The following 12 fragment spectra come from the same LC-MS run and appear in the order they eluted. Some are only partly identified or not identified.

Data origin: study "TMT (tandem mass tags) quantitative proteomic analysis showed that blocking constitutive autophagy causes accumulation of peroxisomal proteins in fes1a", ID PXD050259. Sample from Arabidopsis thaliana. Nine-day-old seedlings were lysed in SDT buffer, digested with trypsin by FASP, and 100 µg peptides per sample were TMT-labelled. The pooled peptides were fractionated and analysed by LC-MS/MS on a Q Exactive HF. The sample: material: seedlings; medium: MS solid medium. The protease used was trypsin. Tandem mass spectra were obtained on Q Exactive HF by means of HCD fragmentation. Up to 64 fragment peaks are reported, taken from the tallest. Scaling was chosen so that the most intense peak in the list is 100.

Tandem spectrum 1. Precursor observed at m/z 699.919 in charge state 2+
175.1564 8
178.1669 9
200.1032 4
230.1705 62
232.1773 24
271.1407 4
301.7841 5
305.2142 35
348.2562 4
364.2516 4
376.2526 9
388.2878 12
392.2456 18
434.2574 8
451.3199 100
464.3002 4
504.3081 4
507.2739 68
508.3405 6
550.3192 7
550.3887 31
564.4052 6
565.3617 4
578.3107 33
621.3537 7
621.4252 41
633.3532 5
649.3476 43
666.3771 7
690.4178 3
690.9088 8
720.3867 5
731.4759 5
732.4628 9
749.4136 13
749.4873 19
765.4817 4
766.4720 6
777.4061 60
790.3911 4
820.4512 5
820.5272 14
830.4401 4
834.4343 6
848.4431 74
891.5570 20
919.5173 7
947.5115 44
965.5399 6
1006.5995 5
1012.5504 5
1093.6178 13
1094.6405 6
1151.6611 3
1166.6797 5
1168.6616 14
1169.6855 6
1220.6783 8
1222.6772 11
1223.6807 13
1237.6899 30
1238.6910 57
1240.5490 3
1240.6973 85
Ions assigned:
  451.3199 y1+ +K[+304.2071]
  550.3887 y2+ +V
  621.4252 y3+ +A
  749.4873 y4+ +Q
  820.5272 y5+ +A
  891.5570 y6+ +A
  392.2456 b1+ +[+304.2071]-S
  507.2739 b2+ +D
  578.3107 b3+ +A
  649.3476 b4+ +A
  777.4061 b5+ +Q
  848.4431 b6+ +A
  947.5115 b7+ +V
  731.4759 y4-H2O+
  732.4628 y4-NH3+
  830.4401 b6-H2O+
  364.2516 a1+
  550.3192 a3+
  621.3537 a4+
  749.4136 a5+
  820.4512 a6+
  919.5173 a7+
  690.9088 precursor-NH3++
  200.1032 int AQ
  271.1407 int AAQ
  305.2142 tag ion
Rank 1: [+304.2071]-SDAAQAVK[+304.2071] picked at isotope +1 - very strong, 99%
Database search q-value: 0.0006
Species: Arabidopsis thaliana

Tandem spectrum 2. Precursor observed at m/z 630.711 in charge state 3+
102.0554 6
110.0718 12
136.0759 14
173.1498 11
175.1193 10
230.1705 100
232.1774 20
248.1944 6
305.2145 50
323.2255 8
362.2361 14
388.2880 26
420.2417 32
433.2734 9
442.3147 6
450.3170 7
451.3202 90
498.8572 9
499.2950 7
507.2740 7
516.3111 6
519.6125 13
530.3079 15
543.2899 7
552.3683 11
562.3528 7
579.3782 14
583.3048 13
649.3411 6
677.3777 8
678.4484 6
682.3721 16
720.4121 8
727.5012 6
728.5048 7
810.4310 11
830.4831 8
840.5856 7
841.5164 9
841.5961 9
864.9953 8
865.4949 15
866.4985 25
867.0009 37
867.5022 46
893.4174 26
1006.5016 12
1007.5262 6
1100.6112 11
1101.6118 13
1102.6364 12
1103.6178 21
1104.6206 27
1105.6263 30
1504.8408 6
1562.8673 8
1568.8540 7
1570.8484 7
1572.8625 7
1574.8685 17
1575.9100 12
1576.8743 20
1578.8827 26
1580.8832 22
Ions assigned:
  451.3202 y1+ +K[+304.2071]
  442.3147 y2++ +K[+304.2071]
  498.8572 y3++ +L
  362.2361 b1+ +[+304.2071]-G
  433.2734 b2+ +A
  893.4174 b6+
  1006.5016 b7+ +L
  720.4121 y7-NH3++
  102.0554 immonium E
  305.2145 tag ion
Rank 1: [+304.2071]-GASEEDLK[+304.2071]K[+304.2071] picked at isotope +1 - strong, 90%

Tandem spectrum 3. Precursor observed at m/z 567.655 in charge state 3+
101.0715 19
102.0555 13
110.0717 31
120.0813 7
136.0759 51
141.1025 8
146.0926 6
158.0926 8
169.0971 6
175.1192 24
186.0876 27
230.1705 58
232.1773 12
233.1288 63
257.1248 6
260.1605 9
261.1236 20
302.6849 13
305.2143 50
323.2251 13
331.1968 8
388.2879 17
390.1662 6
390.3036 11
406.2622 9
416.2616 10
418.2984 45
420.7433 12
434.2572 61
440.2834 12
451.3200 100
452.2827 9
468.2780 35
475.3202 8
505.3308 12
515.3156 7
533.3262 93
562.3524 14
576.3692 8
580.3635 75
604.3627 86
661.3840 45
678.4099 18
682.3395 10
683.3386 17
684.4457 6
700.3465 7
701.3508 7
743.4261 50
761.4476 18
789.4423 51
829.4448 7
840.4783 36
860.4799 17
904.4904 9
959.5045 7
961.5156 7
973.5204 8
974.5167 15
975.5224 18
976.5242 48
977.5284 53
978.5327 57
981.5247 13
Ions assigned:
  451.3200 y1+ +K[+304.2071]
  580.3635 y2+ +E
  743.4261 y3+ +Y
  840.4783 y4+ +P
  420.7433 y4++
  434.2572 b1+ +[+304.2071]-E
  533.3262 b2+ +V
  604.3627 b3+ +A
  661.3840 b4+ +G
  789.4423 b5+ +Q
  860.4799 b6+ +A
  562.3524 y2-H2O+
  515.3156 b2-H2O+
  406.2622 a1+
  505.3308 a2+
  576.3692 a3+
  761.4476 a5+
  141.1025 int AP-CO
  158.0926 int GQ-CO
  169.0971 int AP
  186.0876 int GQ
  233.1288 int PY-CO
  257.1248 int AGQ
  261.1236 int PY
  390.1662 int PYE
  101.0715 immonium Q
  102.0555 immonium E
  136.0759 immonium Y
  305.2143 tag ion
Rank 1: [+304.2071]-EVAGQAPYEK[+304.2071] picked at isotope +1 - very strong, 99%
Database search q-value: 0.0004

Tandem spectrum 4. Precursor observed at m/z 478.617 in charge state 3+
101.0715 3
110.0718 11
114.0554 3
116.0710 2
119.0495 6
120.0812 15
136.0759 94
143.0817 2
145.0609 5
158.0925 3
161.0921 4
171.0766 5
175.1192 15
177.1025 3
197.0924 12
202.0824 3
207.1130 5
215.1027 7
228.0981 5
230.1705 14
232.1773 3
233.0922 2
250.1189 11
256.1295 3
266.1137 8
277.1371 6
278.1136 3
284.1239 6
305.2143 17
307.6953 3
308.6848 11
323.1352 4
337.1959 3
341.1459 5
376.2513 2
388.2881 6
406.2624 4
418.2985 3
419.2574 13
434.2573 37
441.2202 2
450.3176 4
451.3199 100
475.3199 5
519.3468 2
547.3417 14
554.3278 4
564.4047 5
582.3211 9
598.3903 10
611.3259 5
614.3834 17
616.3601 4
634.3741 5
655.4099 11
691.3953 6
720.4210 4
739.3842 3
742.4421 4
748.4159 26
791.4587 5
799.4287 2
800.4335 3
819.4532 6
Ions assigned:
  451.3199 y1+ +K[+304.2071]
  614.3834 y2+ +Y
  307.6953 y2++
  742.4421 y4+ +GA
  434.2573 b1+ +[+304.2071]-E
  547.3417 b2+ +L
  634.3741 b3+ +S
  691.3953 b4+ +G
  748.4159 b5+ +G
  819.4532 b6+ +A
  616.3601 b3-H2O+
  406.2624 a1+
  519.3468 a2+
  720.4210 a5+
  791.4587 a6+
  145.0609 int SG
  202.0824 int SGG
  136.0759 immonium Y
  305.2143 tag ion
Rank 1: [+304.2071]-ELSGGAYK[+304.2071] picked at isotope +1 - very strong, 99%
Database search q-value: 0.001

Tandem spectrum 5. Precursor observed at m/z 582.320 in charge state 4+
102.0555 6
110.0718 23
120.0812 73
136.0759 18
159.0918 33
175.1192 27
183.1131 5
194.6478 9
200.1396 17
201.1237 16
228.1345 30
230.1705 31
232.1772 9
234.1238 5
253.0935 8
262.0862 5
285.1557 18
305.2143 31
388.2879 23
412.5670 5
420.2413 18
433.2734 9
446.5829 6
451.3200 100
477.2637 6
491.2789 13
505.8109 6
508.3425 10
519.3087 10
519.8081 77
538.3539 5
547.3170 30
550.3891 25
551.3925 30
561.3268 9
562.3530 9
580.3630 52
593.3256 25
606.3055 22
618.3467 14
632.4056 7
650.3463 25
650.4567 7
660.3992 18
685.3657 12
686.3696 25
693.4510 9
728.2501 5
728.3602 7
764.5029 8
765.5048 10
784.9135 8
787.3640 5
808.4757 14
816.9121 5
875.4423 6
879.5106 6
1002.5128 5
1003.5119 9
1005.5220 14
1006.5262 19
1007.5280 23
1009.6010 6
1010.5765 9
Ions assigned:
  451.3200 y1+ +K[+304.2071]
  580.3630 y2+ +E
  693.4510 y3+ +I
  808.4757 y4+ +D
  879.5106 y5+ +A
  477.2637 y11++++
  420.2413 b1+ +[+304.2071]-D
  491.2789 b2+ +A
  606.3055 b3+ +D
  519.8081 b4++ +K[+304.2071]
  593.3256 b5++ +M[+15.9949]
  650.3463 b6++ +N
  816.9121 b9++ +FAD
  562.3530 y2-H2O+
  102.0555 immonium E
  120.0812 immonium F
  305.2143 tag ion
Rank 1: [+304.2071]-DADK[+304.2071]M[+15.9949]NFADIEK[+304.2071] picked at isotope +1 - very strong, 99%
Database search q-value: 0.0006

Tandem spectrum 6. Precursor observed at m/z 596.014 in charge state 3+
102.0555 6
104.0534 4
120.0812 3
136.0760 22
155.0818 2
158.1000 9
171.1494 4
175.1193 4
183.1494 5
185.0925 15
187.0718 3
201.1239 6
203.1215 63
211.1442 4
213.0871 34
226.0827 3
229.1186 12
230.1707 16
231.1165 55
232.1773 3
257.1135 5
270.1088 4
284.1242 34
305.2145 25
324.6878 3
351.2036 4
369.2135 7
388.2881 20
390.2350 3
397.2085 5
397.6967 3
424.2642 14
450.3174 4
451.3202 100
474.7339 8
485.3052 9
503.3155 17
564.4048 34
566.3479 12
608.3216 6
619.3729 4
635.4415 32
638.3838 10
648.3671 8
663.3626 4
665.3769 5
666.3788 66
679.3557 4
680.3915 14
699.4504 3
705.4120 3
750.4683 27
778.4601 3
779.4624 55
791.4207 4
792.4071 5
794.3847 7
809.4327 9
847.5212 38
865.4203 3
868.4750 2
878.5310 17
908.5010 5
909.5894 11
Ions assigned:
  451.3202 y1+ +K[+304.2071]
  564.4048 y2+ +L
  608.3216 b3+ +[+304.2071]-SSE
  679.3557 b4+ +A
  794.3847 b5+ +D
  865.4203 b6+ +A
  102.0555 immonium E
  305.2145 tag ion
Rank 1: [+304.2071]-SSEADATAALLK[+304.2071] picked at isotope +1 - very strong, 98%
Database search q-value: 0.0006

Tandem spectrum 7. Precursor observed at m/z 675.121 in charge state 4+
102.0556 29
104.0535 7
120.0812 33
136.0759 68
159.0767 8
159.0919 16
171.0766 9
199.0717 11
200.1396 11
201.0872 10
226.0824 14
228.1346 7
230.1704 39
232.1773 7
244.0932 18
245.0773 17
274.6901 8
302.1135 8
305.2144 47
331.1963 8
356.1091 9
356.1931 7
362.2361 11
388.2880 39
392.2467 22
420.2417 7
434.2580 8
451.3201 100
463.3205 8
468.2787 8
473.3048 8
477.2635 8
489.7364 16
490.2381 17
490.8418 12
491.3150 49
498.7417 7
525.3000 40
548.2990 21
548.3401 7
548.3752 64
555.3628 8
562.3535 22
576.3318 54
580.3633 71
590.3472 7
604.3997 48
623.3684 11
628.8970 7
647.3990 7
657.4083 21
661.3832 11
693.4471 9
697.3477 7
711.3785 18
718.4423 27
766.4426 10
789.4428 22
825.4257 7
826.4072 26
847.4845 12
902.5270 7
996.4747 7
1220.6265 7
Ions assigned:
  451.3201 y1+ +K[+304.2071]
  548.3752 y2+ +P
  274.6901 y2++
  490.8418 y3++ +K[+304.2071]
  555.3628 y4++ +E
  628.8970 y5++ +F
  657.4083 y6++ +G
  392.2467 b1+ +[+304.2071]-S
  491.3150 b2+ +V
  604.3997 b3+ +L
  718.4423 b4+ +N
  847.4845 b5+ +E
  473.3048 b2-H2O+
  463.3205 a2+
  766.4426 int GFEK[+304.2071]
  102.0556 immonium E
  120.0812 immonium F
  136.0759 immonium Y
  305.2144 tag ion
Rank 1: [+304.2071]-SVLNEEDEYGFEK[+304.2071]PK[+304.2071] picked at isotope +1 - very strong, 99%
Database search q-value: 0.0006

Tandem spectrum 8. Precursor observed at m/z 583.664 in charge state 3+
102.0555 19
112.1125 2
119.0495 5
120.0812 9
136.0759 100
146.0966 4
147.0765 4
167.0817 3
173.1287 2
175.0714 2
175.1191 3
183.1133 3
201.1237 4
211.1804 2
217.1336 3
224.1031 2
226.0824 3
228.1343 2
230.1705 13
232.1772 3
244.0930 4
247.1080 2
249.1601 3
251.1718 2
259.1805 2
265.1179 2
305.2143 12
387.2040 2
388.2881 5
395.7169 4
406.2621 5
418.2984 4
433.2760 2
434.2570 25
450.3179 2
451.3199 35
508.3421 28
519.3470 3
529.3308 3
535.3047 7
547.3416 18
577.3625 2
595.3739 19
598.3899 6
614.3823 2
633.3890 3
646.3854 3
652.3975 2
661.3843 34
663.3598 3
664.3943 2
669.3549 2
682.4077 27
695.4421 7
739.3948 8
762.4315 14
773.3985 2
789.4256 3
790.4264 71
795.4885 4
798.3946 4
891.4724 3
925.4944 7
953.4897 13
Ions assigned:
  451.3199 y1+ +K[+304.2071]
  508.3421 y2+ +G
  595.3739 y3+ +S
  682.4077 y4+ +S
  795.4885 y5+ +L
  434.2570 b1+ +[+304.2071]-E
  547.3416 b2+ +L
  661.3843 b3+ +N
  790.4264 b4+ +E
  953.4897 b5+ +Y
  577.3625 y3-H2O+
  664.3943 y4-H2O+
  529.3308 b2-H2O+
  773.3985 b4-NH3+
  406.2621 a1+
  519.3470 a2+
  633.3890 a3+
  762.4315 a4+
  925.4944 a5+
  147.0765 int SS-CO
  173.1287 int LS-CO
  175.0714 int SS
  183.1133 int LS-H2O
  201.1237 int LS
  226.0824 int NE-H2O
  228.1343 int LN
  244.0930 int NE
  102.0555 immonium E
  136.0759 immonium Y
  305.2143 tag ion
Rank 1: [+304.2071]-ELNEYLSSGK[+304.2071] picked at isotope +1 - very strong, 99%
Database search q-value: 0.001

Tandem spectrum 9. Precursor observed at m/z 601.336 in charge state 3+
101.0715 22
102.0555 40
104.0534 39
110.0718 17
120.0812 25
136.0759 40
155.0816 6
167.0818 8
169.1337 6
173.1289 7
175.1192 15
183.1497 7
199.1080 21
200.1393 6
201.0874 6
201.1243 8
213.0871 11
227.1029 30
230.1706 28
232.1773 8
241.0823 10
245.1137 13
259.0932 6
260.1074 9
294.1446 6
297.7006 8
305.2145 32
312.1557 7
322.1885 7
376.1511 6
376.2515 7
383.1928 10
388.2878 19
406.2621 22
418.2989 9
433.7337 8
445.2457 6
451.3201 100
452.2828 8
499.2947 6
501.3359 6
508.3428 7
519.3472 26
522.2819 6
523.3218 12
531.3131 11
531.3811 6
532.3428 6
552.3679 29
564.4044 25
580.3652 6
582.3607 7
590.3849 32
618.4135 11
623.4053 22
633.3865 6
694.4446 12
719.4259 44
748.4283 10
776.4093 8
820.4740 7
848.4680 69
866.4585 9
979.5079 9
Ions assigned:
  451.3201 y1+ +K[+304.2071]
  552.3679 y2+ +T
  623.4053 y3+ +A
  694.4446 y4+ +A
  406.2621 b1+ +[+304.2071]-T
  519.3472 b2+ +L
  590.3849 b3+ +A
  719.4259 b4+ +E
  848.4680 b5+ +E
  979.5079 b6+ +M
  501.3359 b2-H2O+
  820.4740 a5+
  101.0715 immonium Q
  102.0555 immonium E
  104.0534 immonium M
  305.2145 tag ion
Rank 1: [+304.2071]-TLAEEMQAATK[+304.2071] picked at isotope +1 - moderate, 75% / [+304.2071]-TLAEEMQ[+0.9840]AATK[+304.2071] - very weak, 25%

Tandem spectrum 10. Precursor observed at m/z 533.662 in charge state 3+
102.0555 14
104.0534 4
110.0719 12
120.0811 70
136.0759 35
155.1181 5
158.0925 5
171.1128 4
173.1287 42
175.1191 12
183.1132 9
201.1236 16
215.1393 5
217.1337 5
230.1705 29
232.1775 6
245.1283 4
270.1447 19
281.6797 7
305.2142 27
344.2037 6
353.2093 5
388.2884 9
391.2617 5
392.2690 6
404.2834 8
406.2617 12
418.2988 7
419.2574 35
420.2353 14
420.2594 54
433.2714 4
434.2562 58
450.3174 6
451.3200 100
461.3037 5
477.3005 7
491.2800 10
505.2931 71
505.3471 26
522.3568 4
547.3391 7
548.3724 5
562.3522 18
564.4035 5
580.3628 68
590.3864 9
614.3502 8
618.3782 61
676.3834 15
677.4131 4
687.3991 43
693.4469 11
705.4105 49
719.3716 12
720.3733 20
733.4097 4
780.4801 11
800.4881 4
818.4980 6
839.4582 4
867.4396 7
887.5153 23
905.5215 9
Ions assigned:
  451.3200 y1+ +K[+304.2071]
  580.3628 y2+ +E
  693.4469 y3+ +L
  780.4801 y4+ +S
  547.3391 y7++ +ISL
  434.2562 b1+ +[+304.2071]-E
  505.2931 b2+ +A
  618.3782 b3+ +I
  705.4105 b4+ +S
  818.4980 b5+ +L
  905.5215 b6+ +S
  562.3522 y2-H2O+
  281.6797 y2-H2O++
  687.3991 b4-H2O+
  800.4881 b5-H2O+
  887.5153 b6-H2O+
  406.2617 a1+
  477.3005 a2+
  590.3864 a3+
  677.4131 a4+
  173.1287 int IS-CO
  183.1132 int IS-H2O
  201.1236 int IS
  102.0555 immonium E
  305.2142 tag ion
Rank 1: [+304.2071]-EAISLSLEK[+304.2071] picked at isotope +1 - very strong, 99%
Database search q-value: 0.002

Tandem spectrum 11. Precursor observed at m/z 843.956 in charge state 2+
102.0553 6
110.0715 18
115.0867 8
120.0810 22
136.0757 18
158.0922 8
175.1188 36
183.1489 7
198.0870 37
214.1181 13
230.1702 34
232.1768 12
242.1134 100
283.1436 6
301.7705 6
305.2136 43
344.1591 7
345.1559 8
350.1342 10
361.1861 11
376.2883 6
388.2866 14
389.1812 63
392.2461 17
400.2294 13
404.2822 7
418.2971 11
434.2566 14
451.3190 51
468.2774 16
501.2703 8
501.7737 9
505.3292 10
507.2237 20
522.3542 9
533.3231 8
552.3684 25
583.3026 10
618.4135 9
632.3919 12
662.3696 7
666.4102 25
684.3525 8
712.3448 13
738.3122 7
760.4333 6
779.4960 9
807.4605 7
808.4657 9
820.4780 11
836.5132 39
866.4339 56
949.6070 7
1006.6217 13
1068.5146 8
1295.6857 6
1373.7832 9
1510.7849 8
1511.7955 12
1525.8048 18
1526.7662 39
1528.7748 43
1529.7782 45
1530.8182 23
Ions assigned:
  175.1188 y1+ +R
  866.4339 y7+
  392.2461 b1+ +[+304.2071]-S
  505.3292 b2+ +L
  618.4135 b3+ +L
  820.4780 b5+ +SD
  1511.7955 b11+
  158.0922 y1-NH3+
  102.0553 immonium E
  120.0810 immonium F
  305.2136 tag ion
Rank 1: [+304.2071]-SLLSDSSFIQER picked at isotope +1 - weak, 60%

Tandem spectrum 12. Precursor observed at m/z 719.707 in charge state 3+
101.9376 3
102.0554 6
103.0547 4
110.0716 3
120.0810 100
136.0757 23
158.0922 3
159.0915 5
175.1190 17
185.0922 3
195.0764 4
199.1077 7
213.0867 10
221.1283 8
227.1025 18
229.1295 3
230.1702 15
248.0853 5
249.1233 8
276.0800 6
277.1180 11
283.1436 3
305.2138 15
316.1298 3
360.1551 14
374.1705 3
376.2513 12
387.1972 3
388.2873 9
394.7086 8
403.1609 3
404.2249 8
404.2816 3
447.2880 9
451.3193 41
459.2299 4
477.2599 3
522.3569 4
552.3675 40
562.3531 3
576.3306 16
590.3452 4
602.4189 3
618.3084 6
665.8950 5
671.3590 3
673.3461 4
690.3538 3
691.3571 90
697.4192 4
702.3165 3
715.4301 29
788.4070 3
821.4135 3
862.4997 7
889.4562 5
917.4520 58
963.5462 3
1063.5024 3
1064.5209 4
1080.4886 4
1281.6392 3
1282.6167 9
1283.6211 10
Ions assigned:
  451.3193 y1+ +K[+304.2071]
  552.3675 y2+ +T
  715.4301 y3+ +Y
  862.4997 y4+ +F
  963.5462 y5+ +T
  376.2513 b1+ +[+304.2071]-A
  447.2880 b2+ +A
  576.3306 b3+ +E
  691.3571 b4+ +D
  788.4070 b5+ +P
  917.4520 b6+ +E
  1064.5209 b7+ +F
  697.4192 y3-H2O+
  673.3461 b4-H2O+
  889.4562 a6+
  185.0922 int DP-CO
  199.1077 int PE-CO
  213.0867 int DP
  221.1283 int TF-CO
  227.1025 int PE
  249.1233 int TF
  277.1180 int EF
  374.1705 int PEF
  102.0554 immonium E
  120.0810 immonium F
  136.0757 immonium Y
  305.2138 tag ion
Rank 1: [+304.2071]-AAEDPEFETFYTK[+304.2071] picked at isotope +1 - very strong, 99%
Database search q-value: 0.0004
Species: Arabidopsis thaliana